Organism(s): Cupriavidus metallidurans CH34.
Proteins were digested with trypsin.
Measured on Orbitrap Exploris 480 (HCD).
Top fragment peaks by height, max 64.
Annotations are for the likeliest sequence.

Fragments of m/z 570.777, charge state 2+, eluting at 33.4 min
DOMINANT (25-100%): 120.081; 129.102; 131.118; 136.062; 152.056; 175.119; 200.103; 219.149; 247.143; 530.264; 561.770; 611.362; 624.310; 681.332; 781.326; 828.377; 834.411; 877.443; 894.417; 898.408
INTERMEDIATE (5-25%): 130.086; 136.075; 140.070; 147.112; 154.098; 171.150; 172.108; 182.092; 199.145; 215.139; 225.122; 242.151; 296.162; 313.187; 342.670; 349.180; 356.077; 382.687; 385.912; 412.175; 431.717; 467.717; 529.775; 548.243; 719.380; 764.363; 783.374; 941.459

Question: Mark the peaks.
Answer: 120.081: Imm-F; 172.108: a2+; 175.119: y1+; 182.092: b2-H2O+; 200.103: b2+; 296.162: b3-NH3+; 313.187: b3+; 349.180: y3+; 561.770: p-H2O++; 624.310: y6+; 681.332: y7+; 941.459: y9+

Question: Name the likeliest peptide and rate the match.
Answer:
- QALM(ox)GGFASSR - 0.99

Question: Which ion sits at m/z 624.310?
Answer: Peak at m/z 624.310, assigned y6+: the last 6 residues (GFASSR), charge 1+.

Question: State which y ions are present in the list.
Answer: y1, y3, y6, y7 and y9.

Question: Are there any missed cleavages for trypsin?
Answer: No missed cleavages.